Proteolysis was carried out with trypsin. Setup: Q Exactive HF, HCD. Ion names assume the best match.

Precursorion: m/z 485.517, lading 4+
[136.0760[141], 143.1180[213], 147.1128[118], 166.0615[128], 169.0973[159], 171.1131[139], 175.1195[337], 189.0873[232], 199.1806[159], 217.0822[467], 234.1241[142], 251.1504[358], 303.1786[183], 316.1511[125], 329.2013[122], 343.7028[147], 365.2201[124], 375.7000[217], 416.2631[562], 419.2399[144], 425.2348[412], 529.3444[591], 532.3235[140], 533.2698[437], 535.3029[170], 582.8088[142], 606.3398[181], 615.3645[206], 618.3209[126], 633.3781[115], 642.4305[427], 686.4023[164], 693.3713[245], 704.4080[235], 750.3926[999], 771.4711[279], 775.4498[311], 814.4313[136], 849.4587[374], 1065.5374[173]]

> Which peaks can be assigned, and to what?
175.1195 (y(1)), 535.3029 (y(4)), 606.3398 (y(5)), 693.3713 (y(6)), 750.3926 (y(7)), 375.7000 (y(7)++), 849.4587 (y(8)), 425.2348 (y(8)++), 1065.5374 (y(10)), 533.2698 (y(10)++), 582.8088 (y(11)++), 618.3209 (y(12)++), 251.1504 (b(2)), 419.2399 (b(4)), 532.3235 (b(5)), 633.3781 (b(6)), 704.4080 (b(7)), 775.4498 (b(8)), 615.3645 (b(6)-H2O), 686.4023 (b(7)-H2O), 343.7028 (b(7)-H2O++), 143.1180 (internal-AV-CO), 169.0973 (internal-PA), 171.1131 (internal-AV), 189.0873 (internal-SE-CO), 217.0822 (internal-SE), 316.1511 (internal-VSE)

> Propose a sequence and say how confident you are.
IHPAITAAVSEVGSAMTKR - 0.99
Likely also present: VSKQEIELLLQR [z=3] - 303.1786 (y(2)), 416.2631 (y(3)), 529.3444 (y(4)), 642.4305 (y(5)), 771.4711 (y(6)), 814.4313 (b(7))